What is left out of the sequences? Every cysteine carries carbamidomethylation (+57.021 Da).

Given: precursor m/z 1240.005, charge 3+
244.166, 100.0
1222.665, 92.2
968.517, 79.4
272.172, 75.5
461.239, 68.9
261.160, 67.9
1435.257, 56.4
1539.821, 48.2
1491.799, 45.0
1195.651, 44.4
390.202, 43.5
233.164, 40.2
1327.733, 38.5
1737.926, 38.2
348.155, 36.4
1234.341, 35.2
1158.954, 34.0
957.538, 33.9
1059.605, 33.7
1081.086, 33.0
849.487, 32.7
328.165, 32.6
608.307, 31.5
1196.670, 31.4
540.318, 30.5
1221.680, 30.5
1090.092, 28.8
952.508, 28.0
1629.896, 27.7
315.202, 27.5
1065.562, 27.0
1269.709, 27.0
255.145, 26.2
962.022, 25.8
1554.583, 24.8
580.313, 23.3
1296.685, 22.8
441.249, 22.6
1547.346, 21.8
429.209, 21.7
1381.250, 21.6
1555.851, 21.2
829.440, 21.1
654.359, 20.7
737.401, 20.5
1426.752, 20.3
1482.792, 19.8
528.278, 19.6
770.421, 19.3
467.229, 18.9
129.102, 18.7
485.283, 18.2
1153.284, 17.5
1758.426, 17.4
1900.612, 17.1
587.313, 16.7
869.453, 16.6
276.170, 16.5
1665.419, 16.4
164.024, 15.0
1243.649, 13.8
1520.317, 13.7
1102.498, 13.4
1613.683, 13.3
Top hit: IFEAFKLTDDVKKEKEKEPEKLDKLENSAAPK
How sure: probable
Chemical formula: C167H273N41O54
Calculated monoisotopic mass: 3716.9877 Da
Intensity explained: 49%
Bond coverage: 14 of 31
Protein match: Splicing factor 3B subunit 2 (SF3B2, Q13435)
Protein positions: 389-420
Neutral mass: 3716.993 Da
Peak annotations:
244.17,y2
461.24,b4
261.16,b2
1435.26,y25(2+)
1491.80,y26(2+)
390.20,b3
233.16,a2
1737.93,b30(2+)
348.16,internal FEA
957.54,y9
1081.09,b18-H2O(2+)
849.49,b7
608.31,b5
1090.09,b18(2+)
952.51,b16-H2O(2+)
315.20,y3
1065.56,b9
1269.71,y22(2+)
580.31,a5
1547.35,y27-NH3(2+)
1555.85,y27(2+)
829.44,y8
1426.75,y25-NH3(2+)
1482.79,y26-H2O(2+)
770.42,y14(2+)
129.10,y1-H2O
1153.28,y30(3+)
587.31,y6
276.17,internal FK

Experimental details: This sample is of Homo sapiens origin. Experimental condition: clinical group: histologically normal; time: fetal; material: ovary; extract: basic reversed-phase peptide fractionation; method: basic reversed-phase fractionation, LTQ Orbitrap Elite; fraction: 02. Proteins were digested with trypsin. Ions fragmented via HCD.